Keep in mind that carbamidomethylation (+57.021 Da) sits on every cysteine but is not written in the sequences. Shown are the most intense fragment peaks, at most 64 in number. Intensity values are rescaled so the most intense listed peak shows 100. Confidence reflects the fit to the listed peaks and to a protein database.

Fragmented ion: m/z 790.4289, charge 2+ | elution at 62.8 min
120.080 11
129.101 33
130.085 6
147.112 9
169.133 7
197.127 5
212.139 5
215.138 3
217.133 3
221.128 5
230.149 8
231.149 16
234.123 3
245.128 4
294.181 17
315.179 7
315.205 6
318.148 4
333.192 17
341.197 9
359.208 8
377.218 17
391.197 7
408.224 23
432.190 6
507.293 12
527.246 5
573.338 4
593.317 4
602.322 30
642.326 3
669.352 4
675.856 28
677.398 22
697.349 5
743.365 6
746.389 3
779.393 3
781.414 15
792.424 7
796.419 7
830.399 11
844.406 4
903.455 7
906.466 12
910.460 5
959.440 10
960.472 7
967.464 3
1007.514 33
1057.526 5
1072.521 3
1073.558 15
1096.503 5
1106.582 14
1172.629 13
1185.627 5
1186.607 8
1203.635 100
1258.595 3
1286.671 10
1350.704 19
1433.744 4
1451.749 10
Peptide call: KTFPVTNDGLVNFK
Conf.: almost certain, 99%
Calculated monoisotopic mass: 1578.8406 Da
Share of listed intensity explained: 78%
Bonds covered: 13 of 13
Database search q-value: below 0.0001
From protein: Outer envelope pore protein 21, chloroplastic (OEP21, Q9SM57)
Residues: 91-104
Organism: Pisum sativum
Order taken from the database: none
Peak annotations: y1 147.112, y2 294.181, y3 408.224, y4 507.293, y6 677.398, y7 792.424, y8 906.466, y9 1007.514, y10 1106.582, y11 1203.635, y11^2 602.322, y12 1350.704, y12^2 675.856, y13 1451.749, b2 230.149, b3 377.218, b5 573.338, b8 903.455, b9 960.472, b10 1073.558, b11 1172.629, b12 1286.671, b13 1433.744, y1-H2O 129.101, y1-NH3 130.085, y3-NH3 391.197, y11-H2O 1185.627, y11-NH3 1186.607, y11-H2O^2 593.317, b2-H2O 212.139, b3-H2O 359.208, prec-H2O^2 781.414, internal-PV-CO 169.133, internal-PV 197.127, internal-FP-CO 217.133, internal-FP 245.128, internal-PVTND 527.246, immonium F 120.080

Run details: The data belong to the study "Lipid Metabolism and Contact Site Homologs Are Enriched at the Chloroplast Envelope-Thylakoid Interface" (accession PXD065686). Biological source: Lathyrus oleraceus. The sample: material: chloroplast membrane fraction; extract: sucrose gradient membrane fraction, in-gel tryptic digest. The protein sample was treated with trypsin for digestion. Acquired on Orbitrap Eclipse.